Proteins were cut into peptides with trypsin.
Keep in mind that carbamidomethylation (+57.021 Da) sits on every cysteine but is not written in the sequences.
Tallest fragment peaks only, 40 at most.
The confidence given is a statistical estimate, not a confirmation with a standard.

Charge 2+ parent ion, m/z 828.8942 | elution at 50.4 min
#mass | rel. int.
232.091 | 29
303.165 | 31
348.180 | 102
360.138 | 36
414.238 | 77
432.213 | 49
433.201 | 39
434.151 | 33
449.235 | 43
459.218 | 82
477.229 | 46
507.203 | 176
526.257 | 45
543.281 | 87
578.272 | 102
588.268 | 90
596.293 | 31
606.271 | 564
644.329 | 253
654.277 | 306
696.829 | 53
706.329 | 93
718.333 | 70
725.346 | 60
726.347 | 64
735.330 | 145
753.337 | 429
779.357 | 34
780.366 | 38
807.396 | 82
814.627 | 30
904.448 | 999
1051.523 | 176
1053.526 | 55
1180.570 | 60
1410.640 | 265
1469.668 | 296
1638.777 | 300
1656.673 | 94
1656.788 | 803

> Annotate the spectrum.
ion	m/z
y_8	904.45
b_5	606.27
b_6	753.34
y_12	1410.64
y_6	644.33
int(FTEE)	507.20
y_9	1051.52
b_6-18	735.33
a_5	578.27
b_5-18	588.27
y_5	543.28
b_4-18	459.22
y_7	807.40
y_4	414.24
y_10	1180.57
a_6	725.35
y_12-18^2	696.83
b_4	477.23
y_9^2	526.26
a_4	449.24
int(TEE)	360.14
y_13^2	779.36

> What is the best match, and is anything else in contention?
{"VFTEEFPYTEARPA": "99%"}

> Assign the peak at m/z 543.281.
The signal at m/z 543.281 is annotated y_5: the last 5 residues (EARPA), charge 1+.

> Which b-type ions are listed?
b4, b5 and b6.